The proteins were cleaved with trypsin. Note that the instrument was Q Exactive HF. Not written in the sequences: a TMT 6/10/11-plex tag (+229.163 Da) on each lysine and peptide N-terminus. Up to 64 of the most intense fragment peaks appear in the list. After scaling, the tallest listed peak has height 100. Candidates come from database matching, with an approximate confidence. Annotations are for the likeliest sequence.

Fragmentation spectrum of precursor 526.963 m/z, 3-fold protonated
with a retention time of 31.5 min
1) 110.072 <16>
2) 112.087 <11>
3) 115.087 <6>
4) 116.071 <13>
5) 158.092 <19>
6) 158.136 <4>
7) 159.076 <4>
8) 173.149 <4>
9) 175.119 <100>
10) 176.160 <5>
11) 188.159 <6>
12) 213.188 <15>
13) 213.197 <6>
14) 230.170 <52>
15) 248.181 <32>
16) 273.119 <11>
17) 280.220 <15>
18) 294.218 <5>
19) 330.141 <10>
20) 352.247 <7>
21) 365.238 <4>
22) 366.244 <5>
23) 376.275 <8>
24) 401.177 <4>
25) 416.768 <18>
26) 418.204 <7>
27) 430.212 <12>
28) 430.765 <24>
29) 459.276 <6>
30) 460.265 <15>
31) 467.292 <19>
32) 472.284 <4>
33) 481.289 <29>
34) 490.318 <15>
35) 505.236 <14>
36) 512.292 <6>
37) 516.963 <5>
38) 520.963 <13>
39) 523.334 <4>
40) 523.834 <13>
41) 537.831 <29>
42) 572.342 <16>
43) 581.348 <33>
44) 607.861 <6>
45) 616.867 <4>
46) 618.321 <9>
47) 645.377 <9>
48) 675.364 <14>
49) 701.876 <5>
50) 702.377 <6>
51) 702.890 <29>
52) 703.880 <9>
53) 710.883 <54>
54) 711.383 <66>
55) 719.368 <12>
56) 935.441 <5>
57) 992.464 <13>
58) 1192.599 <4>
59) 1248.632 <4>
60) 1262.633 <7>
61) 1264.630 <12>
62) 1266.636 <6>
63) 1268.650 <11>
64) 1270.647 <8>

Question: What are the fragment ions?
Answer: y1 +R (175.119) | y4 +AGD (418.204) | y5 +S (505.236) | y6 +L (618.321) | y7 +T (719.368) | y9 +SE (935.441) | y10 +G (992.464) | b1++ +K (294.218) | b3++ +GS (366.244) | b4++ +E (430.765) | b5++ +T (481.289) | b6++ +L (537.831) | b7++ +S (581.348) | b8++ +A (616.867) | b9++ +G (645.377) | b10++ +D (702.890) | y1-NH3 (158.092) | y2-NH3 (273.119) | y3-NH3 (330.141) | y4-NH3 (401.177) | b5-H2O++ (472.284) | b7-H2O++ (572.342) | b8-H2O++ (607.861) | parent-H2O+++ (520.963) | SA internal (159.076) | immonium R-NH3 (112.087) | intact tag (230.170)

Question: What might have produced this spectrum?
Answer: KGSETLSAGDR
Posterior probability: 0.99
Other contenders: none